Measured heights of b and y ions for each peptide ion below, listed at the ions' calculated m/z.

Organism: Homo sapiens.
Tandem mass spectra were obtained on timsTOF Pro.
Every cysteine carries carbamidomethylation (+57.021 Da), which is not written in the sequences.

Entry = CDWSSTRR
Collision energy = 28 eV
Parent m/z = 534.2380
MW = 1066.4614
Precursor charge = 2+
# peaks
(276.065, 746) b2;
(462.144, 999) b3;
(519.300, 278) y4;
(606.332, 557) y5;
(893.357, 354) b7;
(907.438, 493) y7

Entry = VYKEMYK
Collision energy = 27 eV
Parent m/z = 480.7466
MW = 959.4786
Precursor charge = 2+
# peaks
(263.139, 104) b2;
(310.176, 331) y2;
(391.234, 63) b3;
(441.217, 312) y3;
(520.277, 144) b4;
(570.259, 396) y4;
(651.317, 154) b5;
(698.354, 999) y5;
(814.380, 74) b6;
(861.417, 438) y6

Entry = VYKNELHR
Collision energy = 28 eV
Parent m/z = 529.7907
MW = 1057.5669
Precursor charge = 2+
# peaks
(425.262, 559) y3;
(554.305, 440) y4;
(634.320, 252) b5;
(668.347, 999) y5;
(884.462, 228) b7;
(959.506, 205) y7

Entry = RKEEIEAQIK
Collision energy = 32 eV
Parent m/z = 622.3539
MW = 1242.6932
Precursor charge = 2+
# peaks
(260.197, 324) y2;
(414.246, 594) b3;
(459.293, 688) y4;
(543.289, 391) b4;
(588.335, 729) y5;
(656.373, 297) b5;
(785.415, 999) b6;
(830.462, 554) y7;
(856.452, 554) b7;
(984.511, 648) b8;
(1087.599, 500) y9;
(1097.595, 310) b9

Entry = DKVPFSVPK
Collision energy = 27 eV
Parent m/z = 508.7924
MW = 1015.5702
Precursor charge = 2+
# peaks
(244.129, 453) b2;
(244.166, 566) y2;
(343.198, 947) b3;
(343.234, 639) y3;
(430.266, 258) y4;
(577.334, 463) y5;
(674.387, 711) y6;
(773.419, 350) b7;
(773.456, 999) y7